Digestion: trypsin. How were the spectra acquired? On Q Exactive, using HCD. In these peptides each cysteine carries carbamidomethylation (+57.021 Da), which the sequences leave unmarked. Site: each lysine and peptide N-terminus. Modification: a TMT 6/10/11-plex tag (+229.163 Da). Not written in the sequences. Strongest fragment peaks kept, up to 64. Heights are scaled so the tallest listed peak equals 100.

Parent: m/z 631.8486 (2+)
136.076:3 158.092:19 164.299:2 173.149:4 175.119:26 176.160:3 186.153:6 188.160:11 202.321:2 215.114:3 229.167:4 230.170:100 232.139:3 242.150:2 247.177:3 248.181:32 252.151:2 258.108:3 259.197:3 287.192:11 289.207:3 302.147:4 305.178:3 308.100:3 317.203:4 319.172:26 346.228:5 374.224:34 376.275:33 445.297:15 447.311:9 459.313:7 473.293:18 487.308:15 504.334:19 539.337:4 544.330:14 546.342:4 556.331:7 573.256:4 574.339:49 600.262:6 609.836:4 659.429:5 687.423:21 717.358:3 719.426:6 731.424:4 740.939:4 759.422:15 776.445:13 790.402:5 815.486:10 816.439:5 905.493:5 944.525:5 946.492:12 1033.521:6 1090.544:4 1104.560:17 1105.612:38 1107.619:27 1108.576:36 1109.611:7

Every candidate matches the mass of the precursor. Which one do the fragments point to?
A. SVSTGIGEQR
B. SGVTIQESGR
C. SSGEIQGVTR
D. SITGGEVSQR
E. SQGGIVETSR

B, SGVTIQESGR.

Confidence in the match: almost certain, 99%
Explained peaks:
158.09 → y1-NH3
175.12 → y1
215.11 → y2-NH3
230.17 → intact tag
232.14 → y2
289.21 → a1
302.15 → y3-NH3
317.20 → b1
319.17 → y3
346.23 → a2
374.22 → b2
445.30 → a3
473.29 → b3
546.34 → a4
556.33 → b4-H2O
574.34 → b4
659.43 → a5
687.42 → b5
790.40 → y7
815.49 → b6
944.53 → b7
946.49 → y9
Probably co-isolated: GSLGSQGAK/2 at m/z 631.88, with y1 376.28, y2 447.31, b3 487.31, y3 504.33, b4 544.33, y5 719.43, b6 759.42, y6 776.45, b7 816.44